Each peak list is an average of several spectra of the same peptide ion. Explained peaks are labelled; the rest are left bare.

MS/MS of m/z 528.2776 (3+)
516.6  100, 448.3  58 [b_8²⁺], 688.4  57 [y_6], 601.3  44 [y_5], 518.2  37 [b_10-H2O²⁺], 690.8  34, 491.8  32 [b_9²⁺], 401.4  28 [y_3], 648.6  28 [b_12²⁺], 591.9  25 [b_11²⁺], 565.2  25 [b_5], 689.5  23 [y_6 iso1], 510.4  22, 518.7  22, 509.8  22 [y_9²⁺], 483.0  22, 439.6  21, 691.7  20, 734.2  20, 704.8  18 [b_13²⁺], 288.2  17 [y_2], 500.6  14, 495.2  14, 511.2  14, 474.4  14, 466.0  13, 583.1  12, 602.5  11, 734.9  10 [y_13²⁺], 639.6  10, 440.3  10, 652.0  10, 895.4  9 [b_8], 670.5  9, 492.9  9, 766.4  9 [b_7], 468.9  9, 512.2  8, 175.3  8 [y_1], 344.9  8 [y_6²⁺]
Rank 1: NHTIVSNESAEIIR (99%)
Modified residues: none; Chemical formula: C66H111N21O24; Monoisotopic mass: 1581.8111 Da; Explained intensity: 52%; Source protein: Glutathionyl-hydroquinone reductase YqjG (yqjG, P42620); Position in protein: 141-154; Organism: Escherichia coli; Stretches of unproven order: H2-V5, S6-N7, A10-E11

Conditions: The origin of the sample is Escherichia coli. Fragmented by CID. Fragment m/z values are accurate only to about 0.5.